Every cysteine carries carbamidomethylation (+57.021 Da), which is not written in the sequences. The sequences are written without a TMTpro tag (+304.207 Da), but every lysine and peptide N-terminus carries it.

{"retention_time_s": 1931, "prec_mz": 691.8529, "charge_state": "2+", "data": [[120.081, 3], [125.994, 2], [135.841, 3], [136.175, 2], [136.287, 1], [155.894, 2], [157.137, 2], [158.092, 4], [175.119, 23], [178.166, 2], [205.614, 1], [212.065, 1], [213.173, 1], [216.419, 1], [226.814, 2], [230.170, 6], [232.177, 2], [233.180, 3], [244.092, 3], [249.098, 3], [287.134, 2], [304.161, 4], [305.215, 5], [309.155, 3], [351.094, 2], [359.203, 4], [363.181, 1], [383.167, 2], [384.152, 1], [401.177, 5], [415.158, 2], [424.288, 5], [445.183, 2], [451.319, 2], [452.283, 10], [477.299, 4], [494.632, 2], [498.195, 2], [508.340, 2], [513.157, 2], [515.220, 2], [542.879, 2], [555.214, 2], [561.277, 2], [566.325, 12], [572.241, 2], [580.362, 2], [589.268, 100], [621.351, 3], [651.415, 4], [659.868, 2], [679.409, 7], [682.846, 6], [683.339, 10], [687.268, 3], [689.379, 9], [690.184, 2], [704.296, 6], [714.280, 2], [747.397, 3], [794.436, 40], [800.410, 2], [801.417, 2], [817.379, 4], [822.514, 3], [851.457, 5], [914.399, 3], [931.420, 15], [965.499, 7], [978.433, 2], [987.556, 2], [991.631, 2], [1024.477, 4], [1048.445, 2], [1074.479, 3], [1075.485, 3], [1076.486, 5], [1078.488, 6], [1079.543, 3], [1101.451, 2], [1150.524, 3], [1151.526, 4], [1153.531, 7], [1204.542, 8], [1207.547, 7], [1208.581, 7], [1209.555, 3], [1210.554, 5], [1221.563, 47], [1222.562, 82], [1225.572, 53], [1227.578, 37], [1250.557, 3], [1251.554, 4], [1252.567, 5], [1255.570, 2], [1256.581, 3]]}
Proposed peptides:
#1 FNIDGNNER: 0.99
PTMs: only the fixed ones | Formula: C52[13C]7H92N16[15N]2O20 | Calculated monoisotopic mass: 1381.6911 Da | Matched intensity: 43% | Backbone bonds with an ion: 8 of 8 | Protein: Actin-related protein 10 (Actr10, Q9QZB7) | Protein positions: 231-239 | Neutral mass: 1381.691 Da | Order not fixed by the main ion series: none
Fragment annotation:
| m/z | ion |
|---|---|
| 589.27 | y(5) |
| 794.44 | b(4) |
| 175.12 | y(1) |
| 931.42 | y(8) |
| 566.33 | b(2) |
| 683.34 | prec-17(2+) |
| 452.28 | b(1) |
| 679.41 | b(3) |
| 965.50 | b(6) |
| 1208.58 | b(8) |
| 682.85 | prec-18(2+) |
| 704.30 | y(6) |
| 305.22 | tag ion |
| 424.29 | a(1) |
| 401.18 | y(3)-17 |
| 851.46 | b(5) |
| 817.38 | y(7) |
| 304.16 | y(2) |
| 651.42 | a(3) |
| 158.09 | y(1)-17 |
| 687.27 | y(6)-17 |
| 1079.54 | b(7) |
| 914.40 | y(8)-17 |
| 244.09 | internal NE |
| 120.08 | Imm-F |
| 515.22 | y(4)-17 |
| 415.16 | internal GNNE |
| 287.13 | y(2)-17 |
| 572.24 | y(5)-17 |

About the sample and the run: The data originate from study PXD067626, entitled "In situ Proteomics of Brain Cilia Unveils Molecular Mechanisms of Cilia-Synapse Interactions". The analysed material came from Mus musculus. Enzyme: trypsin. For these spectra the fragmentation method was HCD.